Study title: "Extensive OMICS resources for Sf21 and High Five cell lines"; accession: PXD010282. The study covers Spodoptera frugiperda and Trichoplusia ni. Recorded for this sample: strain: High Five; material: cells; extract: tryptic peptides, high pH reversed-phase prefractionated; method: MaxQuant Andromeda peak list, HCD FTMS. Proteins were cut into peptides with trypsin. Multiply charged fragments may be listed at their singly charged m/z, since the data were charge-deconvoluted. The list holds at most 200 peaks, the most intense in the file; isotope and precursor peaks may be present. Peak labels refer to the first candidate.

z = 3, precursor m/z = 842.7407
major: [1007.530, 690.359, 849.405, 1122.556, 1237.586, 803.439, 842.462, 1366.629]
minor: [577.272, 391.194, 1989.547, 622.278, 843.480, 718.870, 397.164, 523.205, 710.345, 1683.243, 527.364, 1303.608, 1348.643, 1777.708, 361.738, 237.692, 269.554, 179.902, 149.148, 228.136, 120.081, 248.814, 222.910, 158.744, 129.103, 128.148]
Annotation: 391.194 y3, 577.272 y4, 690.359 y5, 803.439 y6, 1007.530 y8, 1122.556 y9, 1237.586 y10, 228.136 b2, 523.205 int PQHC(cam), 120.081 imm(F)
Candidate: INPQHC(cam)IPTLDDDGFILWESR (high, 90%)
Chemical formula: C112H168N30O35S
Monoisotopic mass: 2525.2009 Da
Error: -0.3 ppm
Intensity explained: 49%
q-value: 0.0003
Source protein: SFRICE020837.2 (SFRICE020837.2, A0A2H1X201)
Residues: 48-68
Taxon: Spodoptera frugiperda
Order not fixed by the main ion series: I1-N2, P3-D11, G14-F15, E19-R21